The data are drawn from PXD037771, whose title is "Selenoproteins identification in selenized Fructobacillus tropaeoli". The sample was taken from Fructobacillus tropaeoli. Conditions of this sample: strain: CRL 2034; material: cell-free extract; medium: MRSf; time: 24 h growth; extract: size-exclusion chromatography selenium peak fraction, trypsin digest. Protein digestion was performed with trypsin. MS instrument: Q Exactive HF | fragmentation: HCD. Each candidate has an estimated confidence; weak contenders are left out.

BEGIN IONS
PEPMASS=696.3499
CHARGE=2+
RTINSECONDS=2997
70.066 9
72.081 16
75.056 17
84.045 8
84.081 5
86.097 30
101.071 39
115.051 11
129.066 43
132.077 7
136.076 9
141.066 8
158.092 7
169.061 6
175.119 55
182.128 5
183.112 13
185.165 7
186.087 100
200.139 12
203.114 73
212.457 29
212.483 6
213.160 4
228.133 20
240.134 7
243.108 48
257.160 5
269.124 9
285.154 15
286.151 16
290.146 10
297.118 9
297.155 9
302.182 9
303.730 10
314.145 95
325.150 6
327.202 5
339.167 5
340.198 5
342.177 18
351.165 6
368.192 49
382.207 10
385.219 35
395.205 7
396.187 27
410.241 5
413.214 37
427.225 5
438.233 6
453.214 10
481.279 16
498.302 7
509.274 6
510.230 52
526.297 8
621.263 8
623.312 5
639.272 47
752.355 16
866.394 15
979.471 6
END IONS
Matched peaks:
y1: 175.119
y2: 290.146
y3: 453.214
y4: 510.230
y5: 639.272
y6: 752.355
y7: 866.394
b2: 129.066
b3: 186.087
b4: 314.145
b5: 413.214
b6: 526.297
y5-H2O: 621.263
b4-NH3: 297.118
b5-H2O: 395.205
b5-NH3: 396.187
b6-NH3: 509.274
b7-NH3: 623.312
a2: 101.071
a3: 158.092
a4: 286.151
a5: 385.219
a6: 498.302
internal GG: 115.051
internal VL-CO: 185.165
internal QV-CO: 200.139
internal VL: 213.160
internal QV: 228.133
internal GGQ: 243.108
internal GQV: 285.154
internal VLN: 327.202
internal GGQV: 342.177
V immonium: 72.081
E-H2O immonium: 84.045
L/I immonium: 86.097
Y immonium: 136.076
Call: AGGQVLNIEGYDR 99%
Bond coverage: 11 of 12